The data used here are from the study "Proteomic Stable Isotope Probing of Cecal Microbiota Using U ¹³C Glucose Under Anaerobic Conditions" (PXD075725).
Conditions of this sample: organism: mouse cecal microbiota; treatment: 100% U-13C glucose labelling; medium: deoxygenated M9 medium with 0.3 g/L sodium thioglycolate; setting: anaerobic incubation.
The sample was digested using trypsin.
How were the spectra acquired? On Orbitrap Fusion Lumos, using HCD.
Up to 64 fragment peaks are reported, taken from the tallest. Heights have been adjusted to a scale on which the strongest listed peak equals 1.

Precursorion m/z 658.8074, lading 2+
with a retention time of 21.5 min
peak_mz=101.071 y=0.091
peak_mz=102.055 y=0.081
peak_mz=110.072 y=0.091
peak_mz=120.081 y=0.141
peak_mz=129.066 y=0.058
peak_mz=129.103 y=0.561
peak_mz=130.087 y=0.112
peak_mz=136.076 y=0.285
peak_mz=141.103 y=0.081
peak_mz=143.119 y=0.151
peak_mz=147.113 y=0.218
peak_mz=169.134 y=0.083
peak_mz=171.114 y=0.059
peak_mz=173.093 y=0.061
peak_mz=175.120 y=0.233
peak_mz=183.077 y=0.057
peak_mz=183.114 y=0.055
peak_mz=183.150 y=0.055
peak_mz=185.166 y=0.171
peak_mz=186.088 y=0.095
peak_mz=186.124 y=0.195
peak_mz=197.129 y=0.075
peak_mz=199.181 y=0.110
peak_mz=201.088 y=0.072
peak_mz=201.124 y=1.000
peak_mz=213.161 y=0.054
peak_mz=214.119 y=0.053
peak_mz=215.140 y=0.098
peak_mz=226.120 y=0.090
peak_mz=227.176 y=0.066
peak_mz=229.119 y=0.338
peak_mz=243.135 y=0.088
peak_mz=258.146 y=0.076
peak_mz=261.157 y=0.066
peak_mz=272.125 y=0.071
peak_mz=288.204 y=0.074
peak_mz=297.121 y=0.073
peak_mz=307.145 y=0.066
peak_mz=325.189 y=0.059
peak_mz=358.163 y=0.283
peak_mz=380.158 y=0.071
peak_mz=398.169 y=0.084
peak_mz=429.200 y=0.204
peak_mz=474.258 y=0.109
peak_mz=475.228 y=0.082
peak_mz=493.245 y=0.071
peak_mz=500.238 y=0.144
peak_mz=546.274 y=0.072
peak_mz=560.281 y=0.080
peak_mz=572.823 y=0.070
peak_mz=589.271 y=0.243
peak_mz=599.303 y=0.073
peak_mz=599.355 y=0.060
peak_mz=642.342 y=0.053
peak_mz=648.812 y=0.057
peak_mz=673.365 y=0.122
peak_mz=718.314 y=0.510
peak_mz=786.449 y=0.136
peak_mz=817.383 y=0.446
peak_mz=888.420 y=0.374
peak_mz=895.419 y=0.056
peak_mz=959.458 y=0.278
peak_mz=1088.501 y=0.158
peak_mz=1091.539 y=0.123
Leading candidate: DIEAAVENGNER 99%
Modified residues: none
Elemental formula: C52H85N17O23
Precursor mass error: -0.1 ppm
Share of listed intensity explained: 54%
Bond coverage: 8 of 11
Assigned peaks: imm E at 102.055, internal AV-CO at 143.119, internal AV at 171.114, internal EA-CO at 173.093, y1 at 175.120, internal EA-H2O at 183.077, internal EA at 201.088, a2 at 201.124, internal IE-CO at 215.140, b2 at 229.119, internal IE at 243.135, internal EAA at 272.125, b3 at 358.163, b4 at 429.200, y4 at 475.228, b5 at 500.238, y5 at 589.271, b6 at 599.303, y6 at 718.314, y7 at 817.383, y8 at 888.420, y9 at 959.458, y10 at 1088.501